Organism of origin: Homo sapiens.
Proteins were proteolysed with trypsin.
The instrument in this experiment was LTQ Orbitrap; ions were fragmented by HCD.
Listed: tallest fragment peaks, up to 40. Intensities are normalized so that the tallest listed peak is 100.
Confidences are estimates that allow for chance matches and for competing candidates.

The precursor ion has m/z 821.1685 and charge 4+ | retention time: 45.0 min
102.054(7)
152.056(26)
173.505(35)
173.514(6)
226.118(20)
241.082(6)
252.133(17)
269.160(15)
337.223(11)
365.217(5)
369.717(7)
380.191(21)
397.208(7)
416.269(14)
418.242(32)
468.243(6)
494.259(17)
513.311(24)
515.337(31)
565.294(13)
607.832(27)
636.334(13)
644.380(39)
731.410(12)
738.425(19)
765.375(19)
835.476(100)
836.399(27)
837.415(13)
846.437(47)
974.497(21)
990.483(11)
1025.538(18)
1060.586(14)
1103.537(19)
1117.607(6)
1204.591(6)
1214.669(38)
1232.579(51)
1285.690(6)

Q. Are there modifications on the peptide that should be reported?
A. Yes, it is modified: a TMT 6/10/11-plex tag on the N-terminus.

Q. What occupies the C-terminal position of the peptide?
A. Arginine, written R.

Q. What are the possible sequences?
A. (tmt)-SVVESDQEEPPGLEAAEAPGPQPPQPLQR - 0.99

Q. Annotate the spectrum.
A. 513.31 is y4 | 738.43 is y6 | 369.72 is y6++ | 835.48 is y7 | 418.24 is y7++ | 1060.59 is y9 | 1117.61 is y10 | 1214.67 is y11 | 607.83 is y11++ | 1285.69 is y12 | 1025.54 is y20++ | 416.27 is b2 | 515.34 is b3 | 644.38 is b4 | 731.41 is b5 | 846.44 is b6 | 974.50 is b7 | 1103.54 is b8 | 1232.58 is b9 | 1204.59 is a9 | 226.12 is PQ internal | 252.13 is PPG internal | 365.22 is PPGL internal | 380.19 is PGPQ internal | 397.21 is PGLE internal | 468.24 is PGLEA internal | 494.26 is PPGLE internal | 565.29 is PPGLEA internal | 102.05 is Imm-E

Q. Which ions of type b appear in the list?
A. b2, b3, b4, b5, b6, b7, b8 and b9.

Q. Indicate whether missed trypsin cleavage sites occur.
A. There are none.